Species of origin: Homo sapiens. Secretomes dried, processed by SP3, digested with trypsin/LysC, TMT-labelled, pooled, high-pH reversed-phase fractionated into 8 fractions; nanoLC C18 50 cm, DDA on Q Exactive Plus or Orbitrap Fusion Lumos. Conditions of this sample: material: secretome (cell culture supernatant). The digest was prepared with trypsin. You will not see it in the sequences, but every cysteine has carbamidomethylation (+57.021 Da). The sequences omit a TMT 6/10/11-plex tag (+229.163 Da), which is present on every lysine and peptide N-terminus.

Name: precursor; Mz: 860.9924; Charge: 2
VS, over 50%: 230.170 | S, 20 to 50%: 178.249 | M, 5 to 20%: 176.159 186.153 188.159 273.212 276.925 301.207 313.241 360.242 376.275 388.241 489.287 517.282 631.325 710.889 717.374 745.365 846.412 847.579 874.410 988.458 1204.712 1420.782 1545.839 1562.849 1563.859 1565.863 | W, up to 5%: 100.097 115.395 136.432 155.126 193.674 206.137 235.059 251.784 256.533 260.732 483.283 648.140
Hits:
1) ASENNENKK (0.99)
Modifications: only the fixed ones
Molecular formula: C64[13C]12H128N17[15N]3O24
Precursor error: -1.2 ppm
Share of listed intensity explained: 60%
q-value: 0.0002
Protein: Protein PRRC2C (PRRC2C, Q9Y520)
Location: 357-365
Residues the ladder does not order: none
Annotation: whole tag (230.170); a1 (273.212); b1 (301.207); a2 (360.242); y1 (376.275); b2 (388.241); a3 (489.287); b3 (517.282); b4 (631.325); y8^2 (710.889); a5 (717.374); b5 (745.365); a6 (846.412); y3 (847.579); b6 (874.410); b7 (988.458); y6 (1204.712); y8 (1420.782)